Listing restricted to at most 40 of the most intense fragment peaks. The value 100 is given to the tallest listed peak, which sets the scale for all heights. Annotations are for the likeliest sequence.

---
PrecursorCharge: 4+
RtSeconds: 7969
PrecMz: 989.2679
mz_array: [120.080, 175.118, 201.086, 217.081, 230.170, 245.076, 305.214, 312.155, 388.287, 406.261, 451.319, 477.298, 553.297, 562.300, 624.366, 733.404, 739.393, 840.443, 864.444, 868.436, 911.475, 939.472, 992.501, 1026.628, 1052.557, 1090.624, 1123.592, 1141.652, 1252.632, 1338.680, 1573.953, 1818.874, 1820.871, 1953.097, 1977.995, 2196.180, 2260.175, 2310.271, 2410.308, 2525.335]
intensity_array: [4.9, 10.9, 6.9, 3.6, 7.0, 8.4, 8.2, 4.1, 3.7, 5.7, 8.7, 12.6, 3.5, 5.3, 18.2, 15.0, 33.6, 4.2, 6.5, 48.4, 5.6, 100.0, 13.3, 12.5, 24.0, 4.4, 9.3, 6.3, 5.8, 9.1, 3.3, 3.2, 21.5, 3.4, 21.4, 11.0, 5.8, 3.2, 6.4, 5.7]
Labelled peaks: b6 939.47, b5 868.44, b4 739.39, b7 1052.56, b3 624.37, b2 477.30, y9-64 1026.63, y16-64 2196.18, y1 175.12, b8 1123.59, internal DE 245.08, intact tag 305.21, internal EA 201.09, y18-64 2410.31, y10-64 1141.65, y16 2260.18, b9 1252.63, b1 406.26, y19-64 2525.34, a6 911.48, F immonium 120.08, y9 1090.62, a5 840.44, internal DT 217.08, y14-64 1953.10, y11-64 1573.95
Top hit: [TMTpro]-TAFDEAIAELDTLNEESYK[TMTpro]DSTLIM[Oxidation]QLLR 0.90
Calculated mass: 3953.0477 Da
Precursor mass error: -1.3 ppm
Matched intensity: 75%
Bonds covered: 12 of 28
Protein's organism: Mus musculus
Residues whose order the peaks leave open: L10-L13, N14-D20, S21-L28

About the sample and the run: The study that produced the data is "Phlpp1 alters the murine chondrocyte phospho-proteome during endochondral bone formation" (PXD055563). Species sampled: Mus musculus. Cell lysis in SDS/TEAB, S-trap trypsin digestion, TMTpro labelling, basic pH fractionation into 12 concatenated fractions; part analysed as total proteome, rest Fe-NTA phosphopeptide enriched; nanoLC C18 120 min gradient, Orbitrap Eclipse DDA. Sample details: material: chondrocytes; extract: total protein (unenriched); fraction: 02. Digest: trypsin.